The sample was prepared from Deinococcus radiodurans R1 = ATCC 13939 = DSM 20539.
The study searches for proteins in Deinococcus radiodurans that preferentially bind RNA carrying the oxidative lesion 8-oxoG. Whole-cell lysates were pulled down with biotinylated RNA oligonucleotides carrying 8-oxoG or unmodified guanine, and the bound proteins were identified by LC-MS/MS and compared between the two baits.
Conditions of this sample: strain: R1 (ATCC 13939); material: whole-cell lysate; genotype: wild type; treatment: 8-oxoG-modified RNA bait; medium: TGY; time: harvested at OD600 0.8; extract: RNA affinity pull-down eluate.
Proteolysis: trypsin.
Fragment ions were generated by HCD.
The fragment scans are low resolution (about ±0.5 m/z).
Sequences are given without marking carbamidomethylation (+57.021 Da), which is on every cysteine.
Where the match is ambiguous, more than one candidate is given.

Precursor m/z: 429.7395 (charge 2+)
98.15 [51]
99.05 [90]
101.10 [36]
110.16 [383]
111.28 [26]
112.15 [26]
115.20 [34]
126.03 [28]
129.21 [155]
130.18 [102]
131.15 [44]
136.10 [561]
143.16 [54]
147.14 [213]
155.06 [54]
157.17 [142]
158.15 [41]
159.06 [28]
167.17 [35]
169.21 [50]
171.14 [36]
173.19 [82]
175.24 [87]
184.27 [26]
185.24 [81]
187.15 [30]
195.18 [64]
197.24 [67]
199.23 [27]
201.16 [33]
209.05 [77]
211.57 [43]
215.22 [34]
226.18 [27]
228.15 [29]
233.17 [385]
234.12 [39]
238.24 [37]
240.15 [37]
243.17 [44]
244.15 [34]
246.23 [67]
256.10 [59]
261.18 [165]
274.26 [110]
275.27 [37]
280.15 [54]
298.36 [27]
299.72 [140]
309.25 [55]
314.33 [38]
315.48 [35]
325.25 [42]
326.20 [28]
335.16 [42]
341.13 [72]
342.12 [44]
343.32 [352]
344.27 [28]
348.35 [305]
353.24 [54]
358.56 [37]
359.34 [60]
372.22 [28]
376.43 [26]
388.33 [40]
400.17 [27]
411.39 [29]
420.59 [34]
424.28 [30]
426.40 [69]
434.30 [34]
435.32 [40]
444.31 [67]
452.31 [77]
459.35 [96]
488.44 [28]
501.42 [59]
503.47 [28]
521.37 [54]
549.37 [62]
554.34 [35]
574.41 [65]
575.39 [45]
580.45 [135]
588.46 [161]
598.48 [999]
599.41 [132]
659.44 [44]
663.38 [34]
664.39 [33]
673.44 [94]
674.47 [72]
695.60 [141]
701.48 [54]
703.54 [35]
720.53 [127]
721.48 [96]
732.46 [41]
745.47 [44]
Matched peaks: 147.14 y1 +K; 246.23 y2 +V; 343.32 y3 +P; 444.31 y4 +T; 501.42 y5 +G; 598.48 y6 +P; 299.72 y6^2; 695.60 y7 +P; 348.35 y7^2; 261.18 b2 +YP; 129.21 y1-H2O; 325.25 y3-H2O; 580.45 y6-H2O; 243.17 b2-H2O; 233.17 a2; 599.41 y6 13C
Top candidate: YPPGTPVK (secure)
Calculated mass: 857.4647 Da; Precursor error: -0.3 ppm; Backbone bonds with an ion: 7 of 7; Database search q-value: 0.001; Organism: Deinococcus radiodurans; Observed mass: 857.464 Da; Stretches of unproven order: none